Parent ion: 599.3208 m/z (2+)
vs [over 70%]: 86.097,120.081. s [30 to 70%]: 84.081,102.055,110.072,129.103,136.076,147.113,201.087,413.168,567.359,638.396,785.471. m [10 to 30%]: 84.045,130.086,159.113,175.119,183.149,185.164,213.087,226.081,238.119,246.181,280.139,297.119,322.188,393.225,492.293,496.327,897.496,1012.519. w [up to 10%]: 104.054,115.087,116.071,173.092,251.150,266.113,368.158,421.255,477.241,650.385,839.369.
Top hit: [-17.0265]-QTAEFAAHLVK
Confidence: strong, 90%
Could also be: nothing close
PTMs: cyclisation to pyroglutamate on the N-terminus
Calculated monoisotopic mass: 1196.6190 Da
Precursor mass error: +6.7 ppm
Matched intensity: 81%
Cleavages seen: 8 of 10
Organism: Mus musculus
Stretches of unproven order: Q1-T2, A3-E4
Annotation:
147.113,y1
246.181,y2
496.327,y4
567.359,y5
638.396,y6
785.471,y7
213.087,b2
413.168,b4
839.369,b8
129.103,y1-18
130.086,y1-17
897.496,y8-17
266.113,b3-18
84.045,a1
173.092,int(TA)
201.087,int(AE)
251.150,int(HL)
280.139,int(AAH)
322.188,int(AHL)
393.225,int(AAHL)
421.255,int(AHLV)
84.081,imm(K-17)
86.097,imm(L/I)
102.055,imm(E)
110.072,imm(H)
120.081,imm(F)

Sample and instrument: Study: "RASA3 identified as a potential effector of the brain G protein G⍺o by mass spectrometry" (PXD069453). Species of origin: Mus musculus. Sample details: material: whole brain lysate immunoprecipitate; treatment: control IgG IP; extract: gel plug in-gel tryptic digest. Protein cleavage by trypsin. The instrument in this experiment was Q Exactive Plus.